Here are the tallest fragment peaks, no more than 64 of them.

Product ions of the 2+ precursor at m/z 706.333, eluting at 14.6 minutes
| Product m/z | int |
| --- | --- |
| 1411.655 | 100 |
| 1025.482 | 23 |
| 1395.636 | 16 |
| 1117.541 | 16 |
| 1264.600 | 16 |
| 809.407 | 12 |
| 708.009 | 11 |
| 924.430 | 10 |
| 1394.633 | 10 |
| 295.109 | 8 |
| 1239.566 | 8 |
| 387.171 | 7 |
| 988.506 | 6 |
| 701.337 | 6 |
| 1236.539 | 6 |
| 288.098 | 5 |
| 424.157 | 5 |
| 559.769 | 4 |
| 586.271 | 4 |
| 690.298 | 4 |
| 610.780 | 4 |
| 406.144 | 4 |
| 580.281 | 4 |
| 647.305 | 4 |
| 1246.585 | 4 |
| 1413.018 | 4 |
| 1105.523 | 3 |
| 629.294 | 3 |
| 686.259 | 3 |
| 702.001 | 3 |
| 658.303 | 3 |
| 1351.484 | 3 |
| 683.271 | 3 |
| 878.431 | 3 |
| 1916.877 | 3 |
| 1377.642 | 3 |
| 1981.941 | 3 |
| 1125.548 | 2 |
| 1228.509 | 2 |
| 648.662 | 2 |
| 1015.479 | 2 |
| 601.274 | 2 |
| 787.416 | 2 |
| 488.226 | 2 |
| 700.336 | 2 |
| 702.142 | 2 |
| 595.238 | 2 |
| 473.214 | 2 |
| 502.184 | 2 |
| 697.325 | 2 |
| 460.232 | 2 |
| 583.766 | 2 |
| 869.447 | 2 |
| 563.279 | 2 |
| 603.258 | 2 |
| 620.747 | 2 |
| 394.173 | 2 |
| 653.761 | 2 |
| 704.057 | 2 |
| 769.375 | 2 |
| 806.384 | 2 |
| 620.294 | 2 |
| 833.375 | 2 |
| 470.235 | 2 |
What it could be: {"TADVTDTKGVEFE": "99%"}
Modifications: none
Chemical formula: C60H94N14O25
Cleavages seen: 7 of 12
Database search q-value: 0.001
Precursor neutral mass: 1410.651 Da
Cleavage: one end was not made by the enzyme
Ion assignments: 809.41 -> y7; 924.43 -> y8 +D; 1025.48 -> y9 +T; 1239.57 -> y11 +DV; 620.29 -> y11 2+; 488.23 -> b5; 603.26 -> b6 +D; 988.51 -> b10; 1117.54 -> b11 +E; 1264.60 -> b12 +F; 647.31 -> y12-NH3 2+; 1246.59 -> b12-H2O; 697.33 -> parent-H2O 2+; 1411.66 -> parent

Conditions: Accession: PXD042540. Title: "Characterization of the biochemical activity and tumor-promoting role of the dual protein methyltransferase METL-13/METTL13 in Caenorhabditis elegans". The sample material stems from Caenorhabditis elegans. The digestion used Glu-C.